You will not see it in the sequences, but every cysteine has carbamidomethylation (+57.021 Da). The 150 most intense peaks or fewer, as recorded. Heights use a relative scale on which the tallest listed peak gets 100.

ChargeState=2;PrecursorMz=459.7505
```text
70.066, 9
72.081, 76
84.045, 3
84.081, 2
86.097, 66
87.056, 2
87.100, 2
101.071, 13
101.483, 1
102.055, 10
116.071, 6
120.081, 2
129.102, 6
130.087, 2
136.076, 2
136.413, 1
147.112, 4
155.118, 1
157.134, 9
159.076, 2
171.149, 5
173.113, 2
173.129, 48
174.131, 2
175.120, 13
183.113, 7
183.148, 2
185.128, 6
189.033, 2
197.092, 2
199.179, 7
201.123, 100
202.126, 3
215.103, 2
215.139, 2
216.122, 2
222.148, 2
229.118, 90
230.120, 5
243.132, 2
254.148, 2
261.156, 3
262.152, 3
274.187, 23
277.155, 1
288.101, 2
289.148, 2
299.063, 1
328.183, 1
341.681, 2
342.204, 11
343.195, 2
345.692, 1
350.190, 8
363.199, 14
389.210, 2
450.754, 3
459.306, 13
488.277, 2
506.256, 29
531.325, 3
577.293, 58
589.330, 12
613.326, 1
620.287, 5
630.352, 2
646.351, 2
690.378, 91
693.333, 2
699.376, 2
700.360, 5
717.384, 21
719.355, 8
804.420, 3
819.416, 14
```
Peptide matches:
- VELAE(+14.02)TSR 90%
Modifications: methylation on E5
Chemical formula: C38H67N11O15
Monoisotopic mass: 917.4818 Da
Precursor mass error: +5.0 ppm
Intensity explained: 70%
Bond coverage: 7 of 7
Matched peaks: 175.120: y1+; 262.152: y2+; 363.199: y3+; 506.256: y4+; 577.293: y5+; 289.148: y5++; 690.378: y6+; 345.692: y6++; 819.416: y7+; 229.118: b2+; 342.204: b3+; 201.123: a2+; 157.134: int LA-CO; 185.128: int LA; 197.092: int AE(+14.02)-H2O; 215.103: int AE(+14.02); 215.139: int EL-CO; 243.132: int EL; 72.081: immonium V; 84.045: immonium E-H2O; 86.097: immonium L/I; 102.055: immonium E; 87.100: immonium L/I isotope; 202.126: a2+ isotope; 230.120: b2+ isotope

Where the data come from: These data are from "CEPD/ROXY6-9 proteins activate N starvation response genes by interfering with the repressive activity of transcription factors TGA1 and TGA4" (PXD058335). The sample under study is from Arabidopsis thaliana. Experimental condition: strain: Col-0; material: root; treatment: biotin 150 µM, 1 h; extract: streptavidin pull-down of biotinylated proteins. Digestion enzyme: trypsin. The spectra were recorded on Q Exactive HF. Where isotope peaks gave a fragment's charge, it was converted to its singly charged m/z.